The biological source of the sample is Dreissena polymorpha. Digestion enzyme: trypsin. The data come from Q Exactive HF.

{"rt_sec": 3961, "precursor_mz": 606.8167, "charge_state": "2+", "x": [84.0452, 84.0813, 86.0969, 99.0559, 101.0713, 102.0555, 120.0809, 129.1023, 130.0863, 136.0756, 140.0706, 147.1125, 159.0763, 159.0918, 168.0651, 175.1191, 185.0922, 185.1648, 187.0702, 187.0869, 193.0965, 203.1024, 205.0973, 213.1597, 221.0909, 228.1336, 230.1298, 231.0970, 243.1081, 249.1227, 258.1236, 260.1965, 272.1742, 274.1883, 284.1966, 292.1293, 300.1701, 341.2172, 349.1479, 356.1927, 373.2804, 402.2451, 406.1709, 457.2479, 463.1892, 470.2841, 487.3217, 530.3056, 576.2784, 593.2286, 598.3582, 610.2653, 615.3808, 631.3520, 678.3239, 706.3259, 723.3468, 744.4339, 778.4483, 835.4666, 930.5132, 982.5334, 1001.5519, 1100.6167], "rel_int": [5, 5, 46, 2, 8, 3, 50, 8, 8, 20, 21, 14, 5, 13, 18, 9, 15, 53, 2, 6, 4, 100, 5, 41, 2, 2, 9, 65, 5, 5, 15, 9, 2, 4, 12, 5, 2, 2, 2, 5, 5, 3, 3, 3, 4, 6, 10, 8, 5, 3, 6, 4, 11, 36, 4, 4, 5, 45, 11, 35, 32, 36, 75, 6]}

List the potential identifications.
* TEFGYQNLLK: near certain

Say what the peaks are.
immonium E-H2O = 84.0452 | immonium K-NH3 = 84.0813 | immonium L/I = 86.0969 | immonium Q = 101.0713 | immonium E = 102.0555 | immonium F = 120.0809 | y1-H2O = 129.1023 | y1-NH3 = 130.0863 | immonium Y = 136.0756 | y1 = 147.1125 | int(GY-CO) = 193.0965 | a2 = 203.1024 | int(FG) = 205.0973 | int(GY) = 221.0909 | int(NL) = 228.1336 | b2 = 231.0970 | int(QN) = 243.1081 | y2 = 260.1965 | int(YQ) = 292.1293 | int(NLL) = 341.2172 | int(GYQ) = 349.1479 | int(QNL) = 356.1927 | y3 = 373.2804 | int(YQN) = 406.1709 | int(GYQN) = 463.1892 | y4 = 487.3217 | y5-NH3 = 598.3582 | y5 = 615.3808 | y6 = 778.4483 | y7 = 835.4666 | y8 = 982.5334
Likely co-fragmented peptide: IVAWLTQQVR, 2+, precursor 607.36. Ions: y1 = 175.1191 | b2 = 213.1597 | y2 = 274.1883 | b3 = 284.1966 | y3 = 402.2451 | y4 = 530.3056 | y5 = 631.3520 | y6 = 744.4339 | y7 = 930.5132 | y8 = 1001.5519 | y9 = 1100.6167